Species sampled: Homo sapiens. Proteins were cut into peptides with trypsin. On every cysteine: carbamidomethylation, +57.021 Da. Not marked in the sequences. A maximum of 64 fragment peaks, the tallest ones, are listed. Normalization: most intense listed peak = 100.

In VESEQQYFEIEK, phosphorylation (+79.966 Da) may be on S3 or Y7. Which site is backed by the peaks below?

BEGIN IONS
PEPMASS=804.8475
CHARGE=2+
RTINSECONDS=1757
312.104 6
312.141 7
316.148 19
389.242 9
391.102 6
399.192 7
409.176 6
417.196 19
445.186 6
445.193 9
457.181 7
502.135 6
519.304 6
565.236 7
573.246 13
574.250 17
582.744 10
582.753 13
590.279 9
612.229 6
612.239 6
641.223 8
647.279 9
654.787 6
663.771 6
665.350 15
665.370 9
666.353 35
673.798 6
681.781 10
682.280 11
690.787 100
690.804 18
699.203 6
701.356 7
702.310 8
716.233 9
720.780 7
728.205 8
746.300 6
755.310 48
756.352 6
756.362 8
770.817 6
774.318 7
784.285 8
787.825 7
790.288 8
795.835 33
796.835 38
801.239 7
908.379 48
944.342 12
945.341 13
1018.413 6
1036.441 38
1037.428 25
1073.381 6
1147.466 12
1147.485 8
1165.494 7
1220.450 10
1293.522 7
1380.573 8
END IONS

VESEQQY[Phospho]FEIEK, with Y7 as the site. b3 at 316.148, y6 at 908.379 and y7 at 1036.441 will fit Y7 but will not fit S3.

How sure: almost certain
Fragment matches: 690.787 y10²⁺ | 908.379 y6 | 755.310 y11²⁺ | 1036.441 y7 | 795.835 precursor-H2O²⁺ | 316.148 b3 | 417.196 a4 | 574.250 y8-NH3²⁺ | 665.350 y5 | 582.753 y8²⁺ | 945.341 b7 13C | 573.246 b5 | 944.342 b7 | 1147.466 y8-NH3 | 682.280 y10-NH3²⁺ | 1220.450 b9 | 681.781 y10-H2O²⁺ | 647.279 y9²⁺ | 445.193 b4 | 389.242 y3 | 1380.573 y10 | 1293.522 y9 | 1018.413 y7-H2O | 1073.381 b8-H2O | 746.300 y11-H2O²⁺